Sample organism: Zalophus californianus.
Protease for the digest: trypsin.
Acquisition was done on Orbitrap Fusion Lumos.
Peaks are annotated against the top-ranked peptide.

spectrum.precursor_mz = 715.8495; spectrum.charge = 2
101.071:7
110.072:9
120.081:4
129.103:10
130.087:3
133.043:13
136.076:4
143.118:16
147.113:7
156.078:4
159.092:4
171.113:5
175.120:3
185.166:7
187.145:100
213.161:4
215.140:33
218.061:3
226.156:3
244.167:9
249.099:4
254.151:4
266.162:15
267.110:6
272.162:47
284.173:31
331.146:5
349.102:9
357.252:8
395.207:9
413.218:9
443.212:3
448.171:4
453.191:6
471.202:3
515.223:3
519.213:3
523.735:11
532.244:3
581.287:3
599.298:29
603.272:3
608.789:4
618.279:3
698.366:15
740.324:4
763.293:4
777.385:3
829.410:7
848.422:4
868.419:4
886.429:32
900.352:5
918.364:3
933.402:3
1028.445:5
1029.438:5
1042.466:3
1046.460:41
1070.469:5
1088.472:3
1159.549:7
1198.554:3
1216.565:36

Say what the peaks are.
a2 (187.145) | b3 (272.162) | y8 (1046.460) | y10 (1216.565) | b2 (215.140) | y7 (886.429) | y2 (284.173) | y4 (599.298) | internal LG-CO (143.118) | y5 (698.366) | y2-H2O (266.162) | Imm-C(cam) (133.043) | y8++ (523.735) | y1-H2O (129.103) | y3 (413.218) | y3-H2O (395.207) | Imm-H (110.072) | internal C[+57.0215]GM (349.102) | a3 (244.167) | y1 (147.113) | y6 (829.410) | y9 (1159.549) | internal EH (267.110) | internal WEH (453.191) | y8-NH3 (1029.438) | internal LG (171.113) | internal GLC[+57.0215] (331.146) | y8-H2O (1028.445) | Imm-W (159.092) | internal C[+57.0215]GMV (448.171) | y10++ (608.789) | b3-H2O (254.151) | internal EH-H2O (249.099) | y7-H2O (868.419) | y10-H2O (1198.554) | y1-NH3 (130.087) | internal C[+57.0215]G (218.061) | y8-NH3++ (515.223) | y4-H2O (581.287)

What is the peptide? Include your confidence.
{"TLGLC[+57.0215]GMVWEHK": "99%"}